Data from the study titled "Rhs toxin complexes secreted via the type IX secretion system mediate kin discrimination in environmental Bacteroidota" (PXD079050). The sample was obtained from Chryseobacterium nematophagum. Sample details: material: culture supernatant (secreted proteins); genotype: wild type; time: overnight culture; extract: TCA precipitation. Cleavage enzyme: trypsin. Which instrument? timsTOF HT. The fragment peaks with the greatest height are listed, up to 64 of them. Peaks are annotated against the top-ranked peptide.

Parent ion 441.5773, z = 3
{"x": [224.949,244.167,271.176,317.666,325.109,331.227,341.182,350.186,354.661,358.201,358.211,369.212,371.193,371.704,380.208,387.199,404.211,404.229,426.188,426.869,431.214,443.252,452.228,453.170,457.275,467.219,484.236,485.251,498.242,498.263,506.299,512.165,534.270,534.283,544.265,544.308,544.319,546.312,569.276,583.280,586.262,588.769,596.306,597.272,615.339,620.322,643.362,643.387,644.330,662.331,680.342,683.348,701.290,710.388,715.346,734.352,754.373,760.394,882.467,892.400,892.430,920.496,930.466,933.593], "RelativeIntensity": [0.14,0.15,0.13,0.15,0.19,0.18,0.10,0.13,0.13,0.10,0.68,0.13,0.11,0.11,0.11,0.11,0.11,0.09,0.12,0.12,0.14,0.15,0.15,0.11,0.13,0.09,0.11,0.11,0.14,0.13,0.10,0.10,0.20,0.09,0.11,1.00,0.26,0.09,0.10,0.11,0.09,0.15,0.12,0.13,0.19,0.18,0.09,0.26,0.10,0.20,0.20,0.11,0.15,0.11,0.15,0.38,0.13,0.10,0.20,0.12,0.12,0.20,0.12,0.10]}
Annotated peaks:
y2+ +PK	244.167
y3+ +N	358.211
y4+ +V	457.275
y5+ +S	544.308
y6+ +V	643.387
b3+ +QKF	404.229
b5+ +FE	680.342
y3-NH3+	341.182
b3-NH3+	387.199
b4-NH3+	534.270
b5-H2O+	662.331
Candidate: QKFFEVSVNPK (prob. 0.99)
Elemental formula: C62H95N15O17
Theoretical neutral mass: 1321.7030 Da
Mass error: +5.3 ppm
Matched intensity: 31%
Bond coverage: 6 of 10
Neutral mass: 1321.710 Da